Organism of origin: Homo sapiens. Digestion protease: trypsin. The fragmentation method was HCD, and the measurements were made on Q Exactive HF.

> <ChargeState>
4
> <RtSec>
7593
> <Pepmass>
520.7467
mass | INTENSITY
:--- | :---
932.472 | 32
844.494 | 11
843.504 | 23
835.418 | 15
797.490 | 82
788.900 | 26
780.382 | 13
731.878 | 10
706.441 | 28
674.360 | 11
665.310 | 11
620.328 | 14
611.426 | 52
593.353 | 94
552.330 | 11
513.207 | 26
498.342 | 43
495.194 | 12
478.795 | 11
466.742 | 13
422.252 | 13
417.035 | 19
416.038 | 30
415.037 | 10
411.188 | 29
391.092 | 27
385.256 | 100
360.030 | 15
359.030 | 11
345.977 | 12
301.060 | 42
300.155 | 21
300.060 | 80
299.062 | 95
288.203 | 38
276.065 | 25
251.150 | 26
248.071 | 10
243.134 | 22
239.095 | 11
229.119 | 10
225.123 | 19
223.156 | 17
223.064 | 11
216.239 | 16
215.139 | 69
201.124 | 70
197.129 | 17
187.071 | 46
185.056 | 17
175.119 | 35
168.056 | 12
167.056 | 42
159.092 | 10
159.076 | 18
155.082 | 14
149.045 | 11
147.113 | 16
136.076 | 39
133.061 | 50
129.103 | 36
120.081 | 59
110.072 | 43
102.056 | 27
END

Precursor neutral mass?
Subtract 1.00728 from the m/z and multiply the result by 4: 2078.958 Da.

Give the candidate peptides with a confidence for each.
DC[Carbamidomethyl]DINDDEFLHLPAHLR
P(correct): 99%

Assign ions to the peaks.
| m/z | ion |
|---|---|
| 102.056 | imm(E) |
| 110.072 | imm(H) |
| 120.081 | imm(F) |
| 175.119 | y1 |
| 248.071 | a2 |
| 276.065 | b2 |
| 288.203 | y2 |
| 391.092 | b3 |
| 422.252 | y7++ |
| 478.795 | y8++ |
| 552.330 | y9++ |
| 593.353 | y5 |
| 674.360 | y11++ |
| 706.441 | y6 |
| 731.878 | y12++ |
| 780.382 | y13-NH3++ |
| 788.900 | y13++ |
| 843.504 | y7 |
Looks chimeric with: HSSNSLPGLMMDLR/3 at m/z 519.92, with b5 513.207, y5 665.310, y7 835.418, y8 932.472